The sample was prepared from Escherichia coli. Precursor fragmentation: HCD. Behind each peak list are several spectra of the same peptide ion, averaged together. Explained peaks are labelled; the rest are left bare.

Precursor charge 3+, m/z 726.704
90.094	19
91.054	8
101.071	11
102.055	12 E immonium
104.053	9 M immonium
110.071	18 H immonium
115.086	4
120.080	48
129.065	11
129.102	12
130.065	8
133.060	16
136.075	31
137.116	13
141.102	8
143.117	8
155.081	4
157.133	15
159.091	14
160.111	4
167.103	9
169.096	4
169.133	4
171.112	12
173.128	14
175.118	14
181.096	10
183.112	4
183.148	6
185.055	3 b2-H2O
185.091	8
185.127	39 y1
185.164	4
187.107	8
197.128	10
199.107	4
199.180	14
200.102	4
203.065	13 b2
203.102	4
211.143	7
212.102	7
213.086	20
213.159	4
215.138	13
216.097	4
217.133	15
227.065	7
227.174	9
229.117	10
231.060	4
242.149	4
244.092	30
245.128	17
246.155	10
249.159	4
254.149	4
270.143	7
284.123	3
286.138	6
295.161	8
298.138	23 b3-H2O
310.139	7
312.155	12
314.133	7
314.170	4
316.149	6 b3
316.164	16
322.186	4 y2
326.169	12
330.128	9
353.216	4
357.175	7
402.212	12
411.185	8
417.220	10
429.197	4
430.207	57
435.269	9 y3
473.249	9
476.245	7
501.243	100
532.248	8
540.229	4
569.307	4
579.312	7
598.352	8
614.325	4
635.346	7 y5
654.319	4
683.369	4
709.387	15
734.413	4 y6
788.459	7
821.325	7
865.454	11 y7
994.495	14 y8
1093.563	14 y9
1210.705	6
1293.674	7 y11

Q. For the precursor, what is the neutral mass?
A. Subtract 1.00728 from the m/z and multiply the result by 3: 2177.090 Da.

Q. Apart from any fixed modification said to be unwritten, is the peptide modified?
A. Yes - a heavy SILAC label on R19.

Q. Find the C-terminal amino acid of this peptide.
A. Residue: arginine (R).

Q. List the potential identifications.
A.
1) DSLLEPTETVVEMVAELHR[Label:13C(6)15N(4)] (99%)

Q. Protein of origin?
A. Nucleoid-associated protein YejK (yejK, P33920), residues 27 to 45.

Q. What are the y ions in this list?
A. y1, y2, y3, y5, y6, y7, y8, y9 and y11.

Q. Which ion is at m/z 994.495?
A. m/z 994.495: y8, the last 8 residues (EMVAELHR), charge 1+.